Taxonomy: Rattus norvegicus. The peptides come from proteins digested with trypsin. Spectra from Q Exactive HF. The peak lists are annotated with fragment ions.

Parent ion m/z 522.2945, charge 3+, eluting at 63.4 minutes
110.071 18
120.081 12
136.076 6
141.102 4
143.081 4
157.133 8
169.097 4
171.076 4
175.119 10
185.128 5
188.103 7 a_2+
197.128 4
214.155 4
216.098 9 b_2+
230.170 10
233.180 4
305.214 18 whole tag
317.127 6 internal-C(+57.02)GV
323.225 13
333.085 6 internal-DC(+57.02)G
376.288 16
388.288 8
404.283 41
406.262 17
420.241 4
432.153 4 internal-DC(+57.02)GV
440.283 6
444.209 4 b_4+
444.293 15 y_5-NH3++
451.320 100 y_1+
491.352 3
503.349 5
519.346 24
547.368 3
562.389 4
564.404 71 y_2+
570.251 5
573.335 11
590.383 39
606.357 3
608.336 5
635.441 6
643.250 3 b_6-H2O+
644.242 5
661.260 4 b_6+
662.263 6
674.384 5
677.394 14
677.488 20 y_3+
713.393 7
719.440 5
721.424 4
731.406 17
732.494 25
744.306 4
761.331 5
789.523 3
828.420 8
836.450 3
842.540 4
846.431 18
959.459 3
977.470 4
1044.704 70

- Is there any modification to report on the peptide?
  Yes, this peptide carries carbamidomethylation on C5 and a TMTpro tag on K11.

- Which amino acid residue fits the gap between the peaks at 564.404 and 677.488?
  That is a gap of 113.084, so it matches leucine or isoleucine (L/I) (residue mass 113.084).

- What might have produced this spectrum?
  {"NTLDC(+57.02)GVQILK(+304.21)": 0.99}

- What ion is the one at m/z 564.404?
  Peak m/z 564.404 -> y_2+: the last 2 residues (LK), charge 1+.

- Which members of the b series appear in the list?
  b2, b4 and b6.

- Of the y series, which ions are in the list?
  y1, y2 and y3.

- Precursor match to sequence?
  m/z (calc) = 522.2944; error = +0.1 ppm.